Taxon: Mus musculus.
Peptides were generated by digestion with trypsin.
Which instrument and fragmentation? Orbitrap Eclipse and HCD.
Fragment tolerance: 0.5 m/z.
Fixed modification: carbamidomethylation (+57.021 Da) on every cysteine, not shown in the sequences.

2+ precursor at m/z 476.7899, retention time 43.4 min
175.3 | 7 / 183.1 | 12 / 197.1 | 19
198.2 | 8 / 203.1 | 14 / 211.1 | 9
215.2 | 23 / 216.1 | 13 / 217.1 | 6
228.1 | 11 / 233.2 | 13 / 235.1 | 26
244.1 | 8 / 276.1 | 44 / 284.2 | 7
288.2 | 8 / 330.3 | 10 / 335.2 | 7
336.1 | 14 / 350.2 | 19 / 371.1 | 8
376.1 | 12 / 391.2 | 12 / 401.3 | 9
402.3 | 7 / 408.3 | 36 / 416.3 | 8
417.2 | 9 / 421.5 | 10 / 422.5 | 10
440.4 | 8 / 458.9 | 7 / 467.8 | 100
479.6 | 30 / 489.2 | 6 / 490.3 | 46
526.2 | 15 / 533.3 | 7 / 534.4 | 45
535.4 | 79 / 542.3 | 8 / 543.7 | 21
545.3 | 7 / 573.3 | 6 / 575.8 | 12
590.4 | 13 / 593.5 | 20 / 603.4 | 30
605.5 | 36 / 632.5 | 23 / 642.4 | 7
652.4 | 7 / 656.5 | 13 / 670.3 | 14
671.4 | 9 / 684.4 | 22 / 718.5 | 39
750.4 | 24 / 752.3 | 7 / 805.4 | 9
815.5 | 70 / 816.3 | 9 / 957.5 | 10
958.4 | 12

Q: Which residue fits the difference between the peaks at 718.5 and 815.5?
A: Gap: 97.0 | Match: proline (P) | Residue mass: 97.1

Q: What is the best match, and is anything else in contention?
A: HPLAFVIR (0.99)

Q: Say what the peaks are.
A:
175.3	y1
288.2	y2
534.4	y4
605.5	y5
718.5	y6
815.5	y7
408.3	y7^2
235.1	b2
330.3	b3-18
401.3	b4-18
391.2	a4
467.8	precursor-18^2

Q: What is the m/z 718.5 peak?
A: m/z 718.5 is assigned as y6, that is, the last 6 residues (LAFVIR), charge 1+.

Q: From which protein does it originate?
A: Large ribosomal subunit protein uL30-like 1 (Rpl7l1, Q9D8M4), residues 85 to 92.

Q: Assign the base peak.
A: The signal at m/z 467.8 corresponds to precursor-18^2, namely the whole peptide after loss of water.

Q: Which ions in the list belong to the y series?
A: y1, y2, y4, y5, y6 and y7.